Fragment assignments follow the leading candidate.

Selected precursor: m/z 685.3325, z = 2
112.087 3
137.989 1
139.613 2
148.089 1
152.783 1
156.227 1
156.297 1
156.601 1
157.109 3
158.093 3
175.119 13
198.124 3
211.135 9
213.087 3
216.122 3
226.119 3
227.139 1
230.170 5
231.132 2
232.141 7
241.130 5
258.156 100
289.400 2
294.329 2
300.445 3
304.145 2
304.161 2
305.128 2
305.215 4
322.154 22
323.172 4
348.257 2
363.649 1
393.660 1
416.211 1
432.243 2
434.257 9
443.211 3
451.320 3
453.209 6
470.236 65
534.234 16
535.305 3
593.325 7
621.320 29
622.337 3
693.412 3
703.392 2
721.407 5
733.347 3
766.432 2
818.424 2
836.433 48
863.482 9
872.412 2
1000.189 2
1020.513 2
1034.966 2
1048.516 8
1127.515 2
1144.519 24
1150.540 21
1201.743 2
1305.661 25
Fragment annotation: 175.119 is y1+ +R; 322.154 is y2+ +M[+15.9949]; 534.234 is y4+ +PD; 434.257 is b1+ +[+304.2071]-E; 535.305 is b2+ +T; 622.337 is b3+ +S; 721.407 is b4+ +V; 836.433 is b5+ +D; 1048.516 is b7+ +PD; 157.109 is y1-H2O+; 158.093 is y1-NH3+; 258.156 is y2-CH4SO+; 304.145 is y2-H2O+; 305.128 is y2-NH3+; 470.236 is y4-CH4SO+; 872.412 is y8-CH4SO+; 703.392 is b4-H2O+; 818.424 is b5-H2O+; 693.412 is a4+; 1020.513 is a7+; 112.087 is R-NH3 immonium; 305.215 is cleaved tag
Leading candidate: [+304.2071]-ETSVDPDM[+15.9949]R
Probability: 99%
Monoisotopic mass: 1368.6516 Da
Error: -0.8 ppm
Explained intensity: 61%
Bonds covered: 7 of 8
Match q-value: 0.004
From protein: Sepiapterin reductase (SPR, P35270)
Residues: 211-219
Protein's organism: Homo sapiens
Observed mass: 1368.650 Da
Residues the ladder does not order: P6-D7

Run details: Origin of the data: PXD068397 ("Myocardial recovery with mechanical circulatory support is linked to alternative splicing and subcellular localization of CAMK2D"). Species of origin: Homo sapiens. Peptides were generated by digestion with trypsin. The spectra were recorded on Q Exactive HF-X. Fragment peaks have been charge-reduced to 1+ wherever their charge could be determined.